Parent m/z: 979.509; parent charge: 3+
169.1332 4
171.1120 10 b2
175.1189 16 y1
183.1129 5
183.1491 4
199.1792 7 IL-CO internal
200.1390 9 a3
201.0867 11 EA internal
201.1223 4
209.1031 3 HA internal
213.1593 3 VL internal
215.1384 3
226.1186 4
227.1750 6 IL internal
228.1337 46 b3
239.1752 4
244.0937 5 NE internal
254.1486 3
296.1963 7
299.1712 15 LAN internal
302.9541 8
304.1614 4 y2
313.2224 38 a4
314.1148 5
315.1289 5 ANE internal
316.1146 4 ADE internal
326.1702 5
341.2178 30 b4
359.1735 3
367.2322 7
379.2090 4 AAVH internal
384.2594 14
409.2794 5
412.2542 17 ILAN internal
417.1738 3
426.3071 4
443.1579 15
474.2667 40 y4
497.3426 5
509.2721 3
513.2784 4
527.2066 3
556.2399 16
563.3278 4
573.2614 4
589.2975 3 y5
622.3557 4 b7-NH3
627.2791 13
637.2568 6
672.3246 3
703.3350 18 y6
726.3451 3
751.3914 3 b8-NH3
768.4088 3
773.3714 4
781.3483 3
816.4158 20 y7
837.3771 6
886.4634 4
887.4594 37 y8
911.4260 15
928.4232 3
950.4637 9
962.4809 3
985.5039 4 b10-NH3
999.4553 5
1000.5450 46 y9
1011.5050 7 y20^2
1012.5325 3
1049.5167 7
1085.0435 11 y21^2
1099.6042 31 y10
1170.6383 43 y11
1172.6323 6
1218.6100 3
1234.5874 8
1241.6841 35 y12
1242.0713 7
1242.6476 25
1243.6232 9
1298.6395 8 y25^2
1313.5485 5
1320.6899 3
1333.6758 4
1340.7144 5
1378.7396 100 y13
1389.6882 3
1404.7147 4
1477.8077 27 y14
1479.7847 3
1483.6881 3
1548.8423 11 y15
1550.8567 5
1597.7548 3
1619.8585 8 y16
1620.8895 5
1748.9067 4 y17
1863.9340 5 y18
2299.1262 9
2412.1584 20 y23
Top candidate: IGGILANEFSADEAAVHAAVLAINDAVER
Reliability: 0.98
Other possibilities: none
Molecular formula: C128H206N36O43
Calculated monoisotopic mass: 2935.5039 Da
Explained intensity: 67%
Order not fixed by the main ion series: I1-G2, L5-A6, N7-E8, S10-A11, A26-V27

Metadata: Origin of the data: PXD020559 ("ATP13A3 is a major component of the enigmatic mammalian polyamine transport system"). The sample analysed here came from Cricetulus griseus. Sample conditions: strain: CHO cells; material: cells; extract: membrane fraction. Proteolysis: trypsin. Instrument = Q Exactive HF. Multiply charged fragments may be listed at their singly charged m/z, since the data were charge-deconvoluted.